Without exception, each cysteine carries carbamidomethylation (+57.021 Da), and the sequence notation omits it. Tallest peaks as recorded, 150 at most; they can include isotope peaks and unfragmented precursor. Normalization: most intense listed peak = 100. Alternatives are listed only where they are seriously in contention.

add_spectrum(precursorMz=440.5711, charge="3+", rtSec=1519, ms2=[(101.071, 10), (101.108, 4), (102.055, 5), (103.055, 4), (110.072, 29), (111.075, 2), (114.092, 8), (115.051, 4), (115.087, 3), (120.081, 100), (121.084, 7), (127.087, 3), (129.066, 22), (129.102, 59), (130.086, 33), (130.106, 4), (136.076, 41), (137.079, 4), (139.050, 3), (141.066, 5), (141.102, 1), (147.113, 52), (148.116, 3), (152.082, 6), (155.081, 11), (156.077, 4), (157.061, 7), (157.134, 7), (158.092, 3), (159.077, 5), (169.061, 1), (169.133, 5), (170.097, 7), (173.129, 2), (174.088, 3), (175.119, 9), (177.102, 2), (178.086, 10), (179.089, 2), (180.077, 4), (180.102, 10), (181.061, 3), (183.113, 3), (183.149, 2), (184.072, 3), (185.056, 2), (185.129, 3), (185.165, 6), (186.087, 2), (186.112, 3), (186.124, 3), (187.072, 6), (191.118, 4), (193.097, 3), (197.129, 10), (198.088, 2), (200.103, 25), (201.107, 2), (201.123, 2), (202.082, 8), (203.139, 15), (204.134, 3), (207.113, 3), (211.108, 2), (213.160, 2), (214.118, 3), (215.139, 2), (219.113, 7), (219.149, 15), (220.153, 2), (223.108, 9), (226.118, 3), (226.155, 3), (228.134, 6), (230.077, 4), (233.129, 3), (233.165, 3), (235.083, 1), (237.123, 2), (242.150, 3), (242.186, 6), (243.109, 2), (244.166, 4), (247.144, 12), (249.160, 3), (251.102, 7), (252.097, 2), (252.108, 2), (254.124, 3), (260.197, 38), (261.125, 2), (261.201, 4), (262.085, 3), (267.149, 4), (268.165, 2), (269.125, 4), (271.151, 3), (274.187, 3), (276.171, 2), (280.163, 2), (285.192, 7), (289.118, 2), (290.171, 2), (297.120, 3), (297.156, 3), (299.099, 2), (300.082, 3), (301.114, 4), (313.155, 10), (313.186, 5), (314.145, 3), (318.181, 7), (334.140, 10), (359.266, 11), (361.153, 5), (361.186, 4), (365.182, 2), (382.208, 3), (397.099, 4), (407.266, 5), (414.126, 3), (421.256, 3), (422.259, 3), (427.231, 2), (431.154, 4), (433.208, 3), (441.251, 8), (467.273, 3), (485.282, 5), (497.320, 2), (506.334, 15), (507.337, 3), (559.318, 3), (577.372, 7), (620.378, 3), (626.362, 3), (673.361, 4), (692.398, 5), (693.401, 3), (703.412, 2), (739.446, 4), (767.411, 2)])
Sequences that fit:
#1 AGALNSNDAFVLK	high
PTMs: none
Monoisotopic mass: 1318.6881 Da
Bonds covered: 10 of 12
Order taken from the database: A1-G2, S6-N7
What each peak is: y1 +K at 147.113, y2 +L at 260.197, y3 +V at 359.266, y4 +F at 506.334, y5 +A at 577.372, y6 +D at 692.398, b2 +AG at 129.066, b3 +A at 200.103, b4 +L at 313.186, b5 +N at 427.231, y1-H2O at 129.102, y1-NH3 at 130.086, y2-H2O at 242.186, a2 at 101.071, a4 at 285.192, int GAL at 242.150, int NDA at 301.114, int AFV at 318.181, int DAF at 334.140, int NSND at 431.154, int DAFV at 433.208, imm(K) at 101.108, imm(F) at 120.081, imm(F) isotope at 121.084, y1-H2O isotope at 130.106, y1 isotope at 148.116, b3 isotope at 201.107, y2 isotope at 261.201, y4 isotope at 507.337, y6 isotope at 693.401

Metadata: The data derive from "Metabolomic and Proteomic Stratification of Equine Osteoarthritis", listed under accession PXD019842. The sample was prepared from Equus caballus. Recorded for this sample: material: synovial fluid; extract: ProteoMiner depleted. Cleavage enzyme: trypsin. Instrument of acquisition: Q Exactive.